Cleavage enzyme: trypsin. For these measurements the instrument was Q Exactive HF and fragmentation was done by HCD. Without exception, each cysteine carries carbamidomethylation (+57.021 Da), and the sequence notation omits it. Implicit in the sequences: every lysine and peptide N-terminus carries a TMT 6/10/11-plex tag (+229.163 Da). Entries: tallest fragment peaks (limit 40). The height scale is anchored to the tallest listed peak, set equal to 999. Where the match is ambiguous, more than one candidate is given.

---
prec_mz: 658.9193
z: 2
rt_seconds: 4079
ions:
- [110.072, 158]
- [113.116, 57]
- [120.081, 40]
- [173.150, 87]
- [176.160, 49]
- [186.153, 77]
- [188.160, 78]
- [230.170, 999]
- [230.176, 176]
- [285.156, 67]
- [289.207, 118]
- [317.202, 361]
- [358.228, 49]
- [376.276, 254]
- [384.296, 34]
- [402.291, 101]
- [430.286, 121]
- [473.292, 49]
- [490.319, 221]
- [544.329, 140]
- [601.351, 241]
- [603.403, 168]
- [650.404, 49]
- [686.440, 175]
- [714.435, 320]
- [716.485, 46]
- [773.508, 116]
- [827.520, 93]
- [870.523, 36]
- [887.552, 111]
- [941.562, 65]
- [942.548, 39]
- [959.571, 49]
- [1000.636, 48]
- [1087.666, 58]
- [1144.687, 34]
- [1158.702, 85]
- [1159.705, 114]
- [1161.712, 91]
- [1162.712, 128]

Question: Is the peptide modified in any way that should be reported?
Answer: Nope.

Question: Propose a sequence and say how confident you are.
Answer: SINGLINK
ID confidence: 0.99

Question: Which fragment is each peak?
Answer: 230.170: cleaved tag | 317.202: b1 | 714.435: b5 | 376.276: y1 | 601.351: b4 | 490.319: y2 | 686.440: a5 | 603.403: y3 | 544.329: b3 | 430.286: b2 | 289.207: a1 | 773.508: y5 | 887.552: y6 | 402.291: a2 | 827.520: b6 | 285.156: int(ING) | 941.562: b7 | 473.292: y2-NH3 | 650.404: p-NH3++ | 1000.636: y7 | 716.485: y4 | 870.523: y6-NH3